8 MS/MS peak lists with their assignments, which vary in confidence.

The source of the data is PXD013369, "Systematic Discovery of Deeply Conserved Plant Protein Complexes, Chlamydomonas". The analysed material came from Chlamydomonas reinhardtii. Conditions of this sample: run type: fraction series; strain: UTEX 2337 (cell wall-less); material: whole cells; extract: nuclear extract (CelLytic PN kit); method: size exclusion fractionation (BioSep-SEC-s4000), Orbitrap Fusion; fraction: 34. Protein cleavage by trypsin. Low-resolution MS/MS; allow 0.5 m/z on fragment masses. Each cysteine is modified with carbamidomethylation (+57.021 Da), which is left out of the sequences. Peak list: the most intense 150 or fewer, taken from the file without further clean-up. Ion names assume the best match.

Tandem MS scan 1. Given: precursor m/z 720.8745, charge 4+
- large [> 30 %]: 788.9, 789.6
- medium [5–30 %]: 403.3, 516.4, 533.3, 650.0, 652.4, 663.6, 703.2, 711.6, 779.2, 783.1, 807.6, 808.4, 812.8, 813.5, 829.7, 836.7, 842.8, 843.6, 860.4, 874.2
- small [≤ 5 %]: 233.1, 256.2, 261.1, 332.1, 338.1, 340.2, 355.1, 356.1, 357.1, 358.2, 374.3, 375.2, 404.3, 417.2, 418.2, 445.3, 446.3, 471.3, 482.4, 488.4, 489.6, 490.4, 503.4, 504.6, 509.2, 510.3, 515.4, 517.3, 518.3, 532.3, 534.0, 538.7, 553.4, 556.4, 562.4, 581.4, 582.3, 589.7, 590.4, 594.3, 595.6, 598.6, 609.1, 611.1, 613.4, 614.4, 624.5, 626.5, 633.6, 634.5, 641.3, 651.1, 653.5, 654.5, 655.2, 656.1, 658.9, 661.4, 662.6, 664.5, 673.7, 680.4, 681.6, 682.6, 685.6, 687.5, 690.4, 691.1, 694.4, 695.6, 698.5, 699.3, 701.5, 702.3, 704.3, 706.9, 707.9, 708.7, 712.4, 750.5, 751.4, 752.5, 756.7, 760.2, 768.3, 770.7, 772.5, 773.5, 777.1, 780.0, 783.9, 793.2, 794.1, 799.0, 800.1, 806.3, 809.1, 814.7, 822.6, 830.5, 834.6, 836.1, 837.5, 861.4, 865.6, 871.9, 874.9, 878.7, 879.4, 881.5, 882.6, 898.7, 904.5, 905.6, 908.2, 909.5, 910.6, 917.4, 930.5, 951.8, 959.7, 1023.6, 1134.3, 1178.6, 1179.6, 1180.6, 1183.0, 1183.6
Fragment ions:
878.7: y(18)++
788.9: y(24)+++
812.8: y(25)+++ +A
874.2: y(27)+++ +IA
261.1: b(2) +LF
445.3: b(4) +IA
516.4: b(5) +A
789.6: b(8)-H2O
783.1: y(24)-H2O+++ or y(24)-NH3+++
807.6: y(16)++ or b(8)
517.3: b(5) iso1
ID: LFIAAPPPSTEAAGGSSFLSPARPASSHR isolated at M+1, probability 99%
Modifications: none; From protein: Peptidase S59 domain-containing protein (CHLRE_02g086887v5, A0A2K3E0Z7)

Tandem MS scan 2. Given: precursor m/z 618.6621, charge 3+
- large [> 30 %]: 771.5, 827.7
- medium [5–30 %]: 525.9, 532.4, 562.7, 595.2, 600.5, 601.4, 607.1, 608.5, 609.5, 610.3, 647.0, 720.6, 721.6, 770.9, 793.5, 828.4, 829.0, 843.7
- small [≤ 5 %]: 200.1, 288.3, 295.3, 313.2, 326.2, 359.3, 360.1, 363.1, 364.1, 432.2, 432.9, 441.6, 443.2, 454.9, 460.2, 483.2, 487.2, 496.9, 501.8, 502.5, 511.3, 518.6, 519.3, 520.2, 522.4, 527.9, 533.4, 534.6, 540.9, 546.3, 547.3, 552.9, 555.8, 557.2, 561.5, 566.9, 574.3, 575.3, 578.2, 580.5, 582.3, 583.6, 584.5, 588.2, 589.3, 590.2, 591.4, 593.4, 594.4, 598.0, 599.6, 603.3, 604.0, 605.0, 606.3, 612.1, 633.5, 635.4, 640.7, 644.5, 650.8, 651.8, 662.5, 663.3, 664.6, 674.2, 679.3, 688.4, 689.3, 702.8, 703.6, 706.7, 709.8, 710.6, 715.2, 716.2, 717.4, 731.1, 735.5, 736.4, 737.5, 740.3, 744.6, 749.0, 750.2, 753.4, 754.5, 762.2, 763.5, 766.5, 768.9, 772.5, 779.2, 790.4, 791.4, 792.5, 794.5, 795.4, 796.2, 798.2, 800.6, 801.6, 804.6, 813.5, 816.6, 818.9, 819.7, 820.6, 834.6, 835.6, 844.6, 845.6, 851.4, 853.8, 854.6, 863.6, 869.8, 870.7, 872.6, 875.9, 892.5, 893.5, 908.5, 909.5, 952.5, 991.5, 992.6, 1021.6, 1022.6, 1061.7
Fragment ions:
593.4: y(5)
792.5: y(7) +AK
863.6: y(8) +A
720.6: y(13)++
770.9: y(14)++ +T
827.7: y(15)++ +I
200.1: b(2) +AK
313.2: b(3) +I
561.5: b(5) +TF
790.4: b(7) +ND
ID: AKITFNDAEAAKFEAVK isolated at M+1, probability 99%
Modifications: none; From protein: Uncharacterized protein (CHLRE_03g176100v5, A8IDY8)

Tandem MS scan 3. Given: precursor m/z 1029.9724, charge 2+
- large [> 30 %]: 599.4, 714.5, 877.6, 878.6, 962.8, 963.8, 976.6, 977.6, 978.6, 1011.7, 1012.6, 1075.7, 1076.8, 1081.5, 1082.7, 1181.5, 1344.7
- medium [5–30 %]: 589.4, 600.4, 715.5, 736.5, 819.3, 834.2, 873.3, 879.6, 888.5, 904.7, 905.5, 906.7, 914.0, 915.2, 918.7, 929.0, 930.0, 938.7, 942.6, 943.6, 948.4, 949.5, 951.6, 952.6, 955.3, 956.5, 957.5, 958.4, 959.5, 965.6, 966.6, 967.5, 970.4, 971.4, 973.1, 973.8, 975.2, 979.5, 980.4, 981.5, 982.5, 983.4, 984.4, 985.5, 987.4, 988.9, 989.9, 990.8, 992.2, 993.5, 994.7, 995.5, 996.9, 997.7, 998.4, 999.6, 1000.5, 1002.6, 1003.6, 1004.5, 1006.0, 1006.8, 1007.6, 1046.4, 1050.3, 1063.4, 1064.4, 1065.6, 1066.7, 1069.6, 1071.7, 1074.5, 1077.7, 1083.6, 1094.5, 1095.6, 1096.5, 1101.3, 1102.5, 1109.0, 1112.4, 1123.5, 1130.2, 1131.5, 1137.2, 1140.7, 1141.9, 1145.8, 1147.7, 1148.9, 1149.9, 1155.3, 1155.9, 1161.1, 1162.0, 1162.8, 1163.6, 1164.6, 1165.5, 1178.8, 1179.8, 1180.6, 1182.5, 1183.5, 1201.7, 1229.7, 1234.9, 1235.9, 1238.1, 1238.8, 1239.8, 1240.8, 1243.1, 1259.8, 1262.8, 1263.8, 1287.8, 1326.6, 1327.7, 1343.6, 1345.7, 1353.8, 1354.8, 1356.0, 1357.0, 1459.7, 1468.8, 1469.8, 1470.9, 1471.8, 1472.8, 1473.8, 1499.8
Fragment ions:
599.4: y(5)
714.5: y(6) +D
877.6: y(7) +Y
976.6: y(8) +V
1075.7: y(9) +V
1238.8: y(10) +Y
1353.8: y(11) +D
1468.8: y(12) +D
589.4: b(5)
819.3: b(7) +DD
982.5: b(8) +Y
1081.5: b(9) +V
1180.6: b(10) +V
1343.6: b(11) +Y
1326.6: b(11)-NH3
983.4: b(8) iso1
ID: DMDNLDDYVVYDPLLEK isolated at M+2, probability 98%
Modifications: none; From protein: Uncharacterized protein (CHLRE_04g215950v5, A8J9P9)

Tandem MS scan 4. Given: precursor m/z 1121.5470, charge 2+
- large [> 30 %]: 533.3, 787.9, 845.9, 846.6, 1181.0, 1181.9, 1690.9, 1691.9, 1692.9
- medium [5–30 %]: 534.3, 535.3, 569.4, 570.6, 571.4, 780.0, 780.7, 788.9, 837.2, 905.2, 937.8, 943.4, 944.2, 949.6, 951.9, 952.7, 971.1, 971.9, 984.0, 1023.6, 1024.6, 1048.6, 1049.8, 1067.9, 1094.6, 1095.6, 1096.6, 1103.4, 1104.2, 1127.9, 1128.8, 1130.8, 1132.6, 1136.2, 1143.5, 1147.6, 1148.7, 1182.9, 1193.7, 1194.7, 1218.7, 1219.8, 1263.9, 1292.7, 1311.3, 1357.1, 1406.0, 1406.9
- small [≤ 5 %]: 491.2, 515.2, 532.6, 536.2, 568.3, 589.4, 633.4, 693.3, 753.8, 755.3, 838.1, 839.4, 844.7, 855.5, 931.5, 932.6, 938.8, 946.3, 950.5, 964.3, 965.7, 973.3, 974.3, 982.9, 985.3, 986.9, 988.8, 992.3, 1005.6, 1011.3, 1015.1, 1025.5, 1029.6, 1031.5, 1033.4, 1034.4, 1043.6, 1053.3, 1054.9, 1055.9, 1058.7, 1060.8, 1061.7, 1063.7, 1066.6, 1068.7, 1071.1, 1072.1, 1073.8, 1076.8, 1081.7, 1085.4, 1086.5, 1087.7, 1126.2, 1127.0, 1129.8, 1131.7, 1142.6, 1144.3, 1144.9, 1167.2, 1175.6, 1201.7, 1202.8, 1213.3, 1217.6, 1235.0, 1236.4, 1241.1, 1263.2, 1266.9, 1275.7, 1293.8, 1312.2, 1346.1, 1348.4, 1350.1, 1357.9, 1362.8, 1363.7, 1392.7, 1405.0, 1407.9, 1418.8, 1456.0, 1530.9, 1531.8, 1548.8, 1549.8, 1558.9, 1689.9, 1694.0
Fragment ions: nothing assigned
ID: unknown

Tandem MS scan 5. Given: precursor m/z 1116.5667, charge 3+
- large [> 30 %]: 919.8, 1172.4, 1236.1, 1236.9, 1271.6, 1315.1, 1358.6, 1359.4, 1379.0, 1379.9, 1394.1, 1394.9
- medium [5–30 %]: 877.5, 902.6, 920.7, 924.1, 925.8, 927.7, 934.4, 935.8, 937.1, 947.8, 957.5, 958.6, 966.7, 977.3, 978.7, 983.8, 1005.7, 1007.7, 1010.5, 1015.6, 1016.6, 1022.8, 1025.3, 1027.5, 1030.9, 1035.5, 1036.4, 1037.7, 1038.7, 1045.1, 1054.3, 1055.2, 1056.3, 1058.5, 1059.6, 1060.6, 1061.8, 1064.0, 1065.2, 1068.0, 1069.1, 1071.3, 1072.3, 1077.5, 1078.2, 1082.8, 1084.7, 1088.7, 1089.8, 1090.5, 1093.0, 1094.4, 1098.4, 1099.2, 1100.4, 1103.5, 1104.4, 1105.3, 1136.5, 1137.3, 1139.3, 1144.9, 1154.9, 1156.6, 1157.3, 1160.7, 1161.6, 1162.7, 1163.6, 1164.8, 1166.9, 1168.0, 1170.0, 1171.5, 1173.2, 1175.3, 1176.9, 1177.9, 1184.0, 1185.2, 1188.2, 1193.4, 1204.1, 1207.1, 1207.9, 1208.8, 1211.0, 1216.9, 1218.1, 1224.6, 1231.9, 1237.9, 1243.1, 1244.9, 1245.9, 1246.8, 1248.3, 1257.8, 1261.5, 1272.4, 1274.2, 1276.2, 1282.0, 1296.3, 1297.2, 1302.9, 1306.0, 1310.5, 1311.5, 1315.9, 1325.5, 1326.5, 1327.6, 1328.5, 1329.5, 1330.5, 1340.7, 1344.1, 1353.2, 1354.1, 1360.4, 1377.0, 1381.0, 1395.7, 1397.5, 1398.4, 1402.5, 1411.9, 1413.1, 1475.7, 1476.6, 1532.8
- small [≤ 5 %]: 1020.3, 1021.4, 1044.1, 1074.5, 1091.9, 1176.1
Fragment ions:
1072.3: y(23)++
1136.5: y(24)++ +E
1172.4: y(25)++ +A
1207.9: y(26)++ +A
1236.1: y(27)++ +G
1271.6: y(28)++ +A
1315.1: y(29)++ +S
1358.6: y(30)++ +S
1394.1: y(31)++ +A
1475.7: y(32)++ +Y
1532.8: y(33)++ +N
934.4: b(10)
1005.7: b(11) +A
1022.8: b(23)++
1379.0: b(31)-H2O++
ID: VAINYASSAGAAEEVAAAVVAAGGEAM[+15.9949]VVGAN[+0.9840]VGKR, probability 55%; alternatively VAINYASSAGAAEEVAAAVVAAGGEAM[+15.9949]VVGANVGKR isolated at M+1, probability 5%

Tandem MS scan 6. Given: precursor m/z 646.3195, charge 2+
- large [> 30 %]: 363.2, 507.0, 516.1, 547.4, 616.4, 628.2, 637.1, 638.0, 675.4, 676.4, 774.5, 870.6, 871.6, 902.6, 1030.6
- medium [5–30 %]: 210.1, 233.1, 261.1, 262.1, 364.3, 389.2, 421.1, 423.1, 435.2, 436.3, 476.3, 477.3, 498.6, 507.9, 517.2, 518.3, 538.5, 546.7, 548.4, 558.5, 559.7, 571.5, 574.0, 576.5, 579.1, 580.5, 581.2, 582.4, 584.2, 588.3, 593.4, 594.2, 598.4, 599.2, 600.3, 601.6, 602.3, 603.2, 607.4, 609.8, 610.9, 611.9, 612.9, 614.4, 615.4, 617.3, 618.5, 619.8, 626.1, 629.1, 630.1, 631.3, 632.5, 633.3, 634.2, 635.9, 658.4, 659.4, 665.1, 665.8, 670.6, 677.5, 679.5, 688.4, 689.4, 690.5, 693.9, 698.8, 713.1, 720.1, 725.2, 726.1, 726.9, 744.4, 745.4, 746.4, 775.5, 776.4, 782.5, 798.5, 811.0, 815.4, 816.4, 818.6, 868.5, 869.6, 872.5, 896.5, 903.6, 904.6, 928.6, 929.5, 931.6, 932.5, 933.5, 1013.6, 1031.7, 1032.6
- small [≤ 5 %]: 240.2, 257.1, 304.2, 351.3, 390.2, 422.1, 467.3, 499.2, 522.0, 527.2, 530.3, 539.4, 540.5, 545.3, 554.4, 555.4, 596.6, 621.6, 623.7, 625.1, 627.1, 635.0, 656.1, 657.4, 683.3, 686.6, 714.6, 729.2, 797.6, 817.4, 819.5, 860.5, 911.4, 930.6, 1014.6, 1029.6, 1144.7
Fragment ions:
363.2: y(3) +TDK
476.3: y(4) +L
547.4: y(5) +A
675.4: y(6) +Q
774.5: y(7) +V
902.6: y(8) +Q
1030.6: y(9) +Q
516.1: y(9)++
580.5: y(10)++ +E
261.1: b(2) +ME
389.2: b(3) +Q
616.4: b(5) +QV
744.4: b(6) +Q
815.4: b(7) +A
928.6: b(8) +L
1029.6: b(9) +T
1144.7: b(10) +D
658.4: y(6)-NH3
1013.6: y(9)-NH3
499.2: b(4)-H2O
598.4: b(5)-H2O
599.2: b(5)-NH3
233.1: a(2)
637.1: prec-H2O++
364.3: y(3) iso1
390.2: b(3) iso1
477.3: y(4) iso1
548.4: y(5) iso1
617.3: b(5) iso1
676.4: y(6) iso1
775.5: y(7) iso1
816.4: b(7) iso1
903.6: y(8) iso1
929.5: b(8) iso1
1014.6: y(9)-NH3 iso1
1031.7: y(9) iso1
ID: MEQQVQALTDK isolated at M+1, probability 99%
Modifications: none; From protein: Ribosome-recycling factor, chloroplastic (CHLRE_12g545177v5, A0A2K3D720)

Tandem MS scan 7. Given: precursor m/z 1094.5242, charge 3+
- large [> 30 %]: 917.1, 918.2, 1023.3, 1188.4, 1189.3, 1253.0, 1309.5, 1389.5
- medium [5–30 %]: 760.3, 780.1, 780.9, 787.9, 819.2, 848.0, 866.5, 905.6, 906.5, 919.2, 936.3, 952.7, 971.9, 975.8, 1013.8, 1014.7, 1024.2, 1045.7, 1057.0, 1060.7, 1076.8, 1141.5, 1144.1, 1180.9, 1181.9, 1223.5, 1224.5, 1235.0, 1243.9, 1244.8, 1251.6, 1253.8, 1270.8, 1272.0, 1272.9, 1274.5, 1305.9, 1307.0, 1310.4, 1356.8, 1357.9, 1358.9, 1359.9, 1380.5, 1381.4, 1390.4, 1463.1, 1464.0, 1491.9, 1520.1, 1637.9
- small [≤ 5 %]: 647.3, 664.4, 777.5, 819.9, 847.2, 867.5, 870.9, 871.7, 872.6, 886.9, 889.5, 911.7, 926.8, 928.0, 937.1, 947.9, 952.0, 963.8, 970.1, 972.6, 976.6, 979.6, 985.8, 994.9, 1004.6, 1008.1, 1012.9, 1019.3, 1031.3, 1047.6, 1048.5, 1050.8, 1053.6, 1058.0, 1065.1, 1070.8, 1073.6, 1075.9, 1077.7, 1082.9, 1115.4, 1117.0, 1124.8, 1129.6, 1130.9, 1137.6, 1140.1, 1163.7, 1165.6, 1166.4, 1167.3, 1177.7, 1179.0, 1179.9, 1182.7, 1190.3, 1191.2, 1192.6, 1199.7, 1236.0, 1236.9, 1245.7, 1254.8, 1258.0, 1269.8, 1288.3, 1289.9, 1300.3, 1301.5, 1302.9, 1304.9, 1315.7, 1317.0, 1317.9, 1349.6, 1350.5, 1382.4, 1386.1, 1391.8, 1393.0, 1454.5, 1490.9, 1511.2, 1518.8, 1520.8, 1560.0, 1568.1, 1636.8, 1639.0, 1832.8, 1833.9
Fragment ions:
866.5: y(8)
1141.5: y(10) +FK
1269.8: y(11) +Q
1356.8: y(12) +S
1188.4: y(21)++
1253.0: y(22)++ +E
1309.5: y(23)++ +I
1389.5: y(24)++ +C
1463.1: y(25)++ +F
975.8: y(25)+++
1520.1: y(26)++ +N
1013.8: y(26)+++
906.5: b(7)
867.5: y(8) iso1
ID: LENFCIEPTSFTVKEESQFKGGETEFVK isolated at M+1, probability 55%; alternatively LENFCIEPTSFTVKEESQ[+0.9840]FKGGETEFVK, probability 45%

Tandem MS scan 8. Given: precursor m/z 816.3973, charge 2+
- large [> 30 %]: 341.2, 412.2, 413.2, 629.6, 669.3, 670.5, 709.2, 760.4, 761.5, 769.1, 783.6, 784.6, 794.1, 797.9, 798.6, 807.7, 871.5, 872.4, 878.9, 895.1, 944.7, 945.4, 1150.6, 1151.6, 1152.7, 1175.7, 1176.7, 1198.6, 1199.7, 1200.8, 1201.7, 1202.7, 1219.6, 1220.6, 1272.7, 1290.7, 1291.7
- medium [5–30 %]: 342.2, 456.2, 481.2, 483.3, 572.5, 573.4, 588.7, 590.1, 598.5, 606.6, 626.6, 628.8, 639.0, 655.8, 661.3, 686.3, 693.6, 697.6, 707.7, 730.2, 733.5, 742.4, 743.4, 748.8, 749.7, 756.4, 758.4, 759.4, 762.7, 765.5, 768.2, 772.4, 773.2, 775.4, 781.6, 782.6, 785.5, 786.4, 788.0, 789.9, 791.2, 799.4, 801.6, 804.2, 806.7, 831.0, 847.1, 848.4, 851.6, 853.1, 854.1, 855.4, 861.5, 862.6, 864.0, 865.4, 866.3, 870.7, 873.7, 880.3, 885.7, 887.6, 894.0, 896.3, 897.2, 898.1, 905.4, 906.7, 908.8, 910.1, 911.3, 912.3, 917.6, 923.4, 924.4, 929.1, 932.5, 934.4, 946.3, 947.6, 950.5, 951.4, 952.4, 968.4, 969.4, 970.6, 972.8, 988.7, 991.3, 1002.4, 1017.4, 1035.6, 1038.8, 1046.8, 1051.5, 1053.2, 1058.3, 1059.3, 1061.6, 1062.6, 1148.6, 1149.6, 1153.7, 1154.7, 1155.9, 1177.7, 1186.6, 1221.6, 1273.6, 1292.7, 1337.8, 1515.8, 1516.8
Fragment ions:
341.2: y(3) +PQP
412.2: y(4) +A
483.3: y(5) +A
871.5: y(9)
970.6: y(10) +V
1186.6: y(12) +TD
661.3: b(7)
760.4: b(8) +V
934.4: b(10) +SS
1148.6: b(12) +TL
1219.6: b(13) +A
1290.7: b(14) +A
1515.8: b(16) +PQ
742.4: b(8)-H2O
743.4: b(8)-NH3
1272.7: b(14)-H2O
761.5: b(8) iso1
872.4: y(9) iso1
1220.6: b(13) iso1
1291.7: b(14) iso1
ID: SSAAQTDVSSTLAAPQP isolated at M+1, probability 90%
Modifications: none; From protein: Uncharacterized protein (CHLRE_02g077401v5, A0A2K3E099)